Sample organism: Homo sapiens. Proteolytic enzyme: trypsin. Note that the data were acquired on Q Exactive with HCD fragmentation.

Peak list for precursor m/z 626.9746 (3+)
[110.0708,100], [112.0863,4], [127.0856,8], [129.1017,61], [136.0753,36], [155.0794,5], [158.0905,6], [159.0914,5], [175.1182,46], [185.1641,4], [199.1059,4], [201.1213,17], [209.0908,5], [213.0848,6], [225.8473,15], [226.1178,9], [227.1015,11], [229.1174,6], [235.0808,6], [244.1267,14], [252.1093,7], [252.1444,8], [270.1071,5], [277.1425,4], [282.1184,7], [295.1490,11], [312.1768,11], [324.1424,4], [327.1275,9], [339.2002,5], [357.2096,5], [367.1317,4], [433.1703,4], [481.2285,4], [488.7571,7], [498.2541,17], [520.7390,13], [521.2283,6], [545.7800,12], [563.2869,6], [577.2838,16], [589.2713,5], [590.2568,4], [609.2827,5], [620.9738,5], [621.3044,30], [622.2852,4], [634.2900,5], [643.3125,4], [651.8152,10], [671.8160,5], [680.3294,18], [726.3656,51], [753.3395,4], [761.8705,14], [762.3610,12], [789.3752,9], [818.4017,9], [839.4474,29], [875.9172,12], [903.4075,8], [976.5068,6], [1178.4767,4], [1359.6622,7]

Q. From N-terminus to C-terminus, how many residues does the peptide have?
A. The peptide is 15 residues long.

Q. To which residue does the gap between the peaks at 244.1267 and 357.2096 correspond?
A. Observed difference: 113.0829. Matching residue: leucine or isoleucine (L/I). Residue mass: 113.0841.

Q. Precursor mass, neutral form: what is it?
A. Applying (m/z − 1.00728) × 3 yields 1877.902 Da.

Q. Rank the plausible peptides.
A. KDLYGPDNHLVEWHR
Estimated probability: 99%

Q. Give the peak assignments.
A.
ion	m/z
imm(H)	110.0708
y5	726.3656
y1	175.1182
imm(Y)	136.0753
precursor-NH3^3	621.3044
y6	839.4474
y11^2	680.3294
y3	498.2541
int(DL-CO)	201.1213
b10^2	577.2838
b2	244.1267
b9^2	520.7390
y14^2	875.9172
y8^2	545.7800
y2	312.1768
y2-NH3	295.1490
b2-NH3	227.1015
y10^2	651.8152
b2-H2O	226.1178
y13^2	818.4017
int(PDN)	327.1275
b7	789.3752
int(GP-CO)	127.0856
b8	903.4075
y11	1359.6622
y7^2	488.7571
int(NH)	252.1093
y1-NH3	158.0905
int(PD)	213.0848
y7	976.5068
int(DL)	229.1174
imm(W)	159.0914
b3-H2O	339.2002
precursor-H2O^3	620.9738
b3	357.2096
y11-NH3^2	671.8160
int(GPD)	270.1071
int(GP)	155.0794
y4-H2O	609.2827
y12-NH3^2	753.3395
int(WH)	324.1424
y10-NH3^2	643.3125
y3-NH3	481.2285
int(YGPD)	433.1703
imm(R-NH3)	112.0863
int(DNH)	367.1317

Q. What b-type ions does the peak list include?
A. b2, b3, b7, b8, b9 and b10.

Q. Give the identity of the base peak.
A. What appears at m/z 110.0708 is imm(H), namely the immonium ion of histidine.